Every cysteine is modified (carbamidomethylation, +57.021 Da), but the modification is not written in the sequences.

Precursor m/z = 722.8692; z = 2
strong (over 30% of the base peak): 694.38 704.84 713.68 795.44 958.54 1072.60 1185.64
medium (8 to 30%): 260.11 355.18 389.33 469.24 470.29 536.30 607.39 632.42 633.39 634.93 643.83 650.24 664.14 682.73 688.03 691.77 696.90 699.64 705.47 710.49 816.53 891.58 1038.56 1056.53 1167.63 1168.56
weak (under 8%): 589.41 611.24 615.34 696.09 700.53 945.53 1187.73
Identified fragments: 389.33 -> y3 +EKI | 536.30 -> y4 +F | 607.39 -> y5 +A | 694.38 -> y6 +S | 795.44 -> y7 +T | 958.54 -> y8 +Y | 1072.60 -> y9 +N | 1185.64 -> y10 +I | 643.83 -> y11++ +T | 260.11 -> b3 +TGT | 650.24 -> b6 +INY | 1056.53 -> b10 | 589.41 -> y5-H2O | 634.93 -> y11-H2O++ | 355.18 -> b4-H2O | 469.24 -> b5-H2O | 632.42 -> b6-H2O | 1038.56 -> b10-H2O | 1167.63 -> y10-H2O or b11-H2O | 713.68 -> p-H2O++
Peptide call: TGTINYTSAFEKI - 99%
PTMs: none
Formula: C65H101N15O22
Theoretical neutral mass: 1443.7246 Da
Precursor mass error: -0.5 ppm
Bonds covered: 9 of 12
Precursor neutral mass: 1443.724 Da
Stretches of unproven order: T1-G2, E11-I13

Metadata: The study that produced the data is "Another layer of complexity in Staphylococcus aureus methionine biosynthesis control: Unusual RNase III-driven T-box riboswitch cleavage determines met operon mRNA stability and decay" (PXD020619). The sample originates from Staphylococcus aureus subsp. aureus str. Newman. Protein digestion was performed with trypsin. The experiment used CID for fragmentation. Low-resolution MS/MS; allow 0.5 m/z on fragment masses.